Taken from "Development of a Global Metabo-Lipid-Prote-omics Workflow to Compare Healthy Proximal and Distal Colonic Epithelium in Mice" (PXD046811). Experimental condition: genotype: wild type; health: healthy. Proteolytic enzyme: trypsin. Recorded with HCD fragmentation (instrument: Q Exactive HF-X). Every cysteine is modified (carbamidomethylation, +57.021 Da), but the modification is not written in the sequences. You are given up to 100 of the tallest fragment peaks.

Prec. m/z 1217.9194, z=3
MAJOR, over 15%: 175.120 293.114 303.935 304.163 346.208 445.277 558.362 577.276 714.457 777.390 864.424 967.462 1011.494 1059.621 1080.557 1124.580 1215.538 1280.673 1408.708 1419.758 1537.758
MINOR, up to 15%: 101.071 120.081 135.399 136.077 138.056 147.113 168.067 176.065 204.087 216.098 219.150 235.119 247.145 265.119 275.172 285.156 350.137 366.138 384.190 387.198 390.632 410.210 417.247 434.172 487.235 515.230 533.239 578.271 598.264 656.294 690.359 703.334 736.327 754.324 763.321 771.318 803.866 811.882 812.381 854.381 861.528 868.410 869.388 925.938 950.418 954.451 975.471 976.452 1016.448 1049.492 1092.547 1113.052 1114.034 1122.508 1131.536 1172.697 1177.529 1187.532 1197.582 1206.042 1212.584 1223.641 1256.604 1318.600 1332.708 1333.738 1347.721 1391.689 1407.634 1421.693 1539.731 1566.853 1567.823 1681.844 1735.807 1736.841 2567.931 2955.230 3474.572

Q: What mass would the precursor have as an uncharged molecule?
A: M = (m/z − 1.00728) × 3 = 3650.736 Da.

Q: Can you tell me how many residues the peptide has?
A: Length: 33 residues.

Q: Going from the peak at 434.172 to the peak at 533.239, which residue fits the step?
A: They sit 99.067 apart, and that matches valine (V) (residue mass 99.068).

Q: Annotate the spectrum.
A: 175.12 is y1 +R | 304.16 is y2 +E | 417.25 is y3 +L | 577.28 is y4 +C | 690.36 is y5 +L | 777.39 is y6 +S | 864.42 is y7 +S | 1011.49 is y8 +F | 1124.58 is y9 +L | 1223.64 is y10 +V | 1280.67 is y11 +G | 1408.71 is y12 +Q | 1537.76 is y13 +E | 216.10 is b3 +TGG | 434.17 is b5 +MS | 533.24 is b6 +V | 868.41 is b9 +TPH | 967.46 is b10 +V | 1080.56 is b11 +L | 1407.63 is b14 +PDD | 811.88 is b16 2+ +SQ | 1735.81 is b17 +L | 925.94 is b18 2+ +D | 976.45 is b19 2+ +T | 1122.51 is b21 2+ +YE | 1391.69 is y12-NH3 | 1114.03 is y19-H2O 2+ | 515.23 is b6-H2O | 1049.49 is b20-NH3 2+ | 1177.53 is b22-H2O 2+ | 1206.04 is b23-H2O 2+ | 235.12 is internal PH | 265.12 is internal TY | 285.16 is internal QGV | 293.11 is internal YE | 656.29 is internal PDDSQL | 101.07 is imm(Q) | 120.08 is imm(F) | 136.08 is imm(Y) | 812.38 is b16 2+ isotope

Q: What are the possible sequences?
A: TGGMSVTPHVLPDDSQLDTYEQGVLFSSLCLER
Probability: 99%
Other candidates: -
Likely also present: FVYEGSADFSCLPTFGVIVAQK/2 at m/z 1218.10, with 147.11 is y1 | 247.15 is b2 | 275.17 is y2 | 346.21 is y3 | 410.21 is b3 | 445.28 is y4 | 558.36 is y5 | 1059.62 is y10 | 1172.70 is y11 | 1419.76 is y13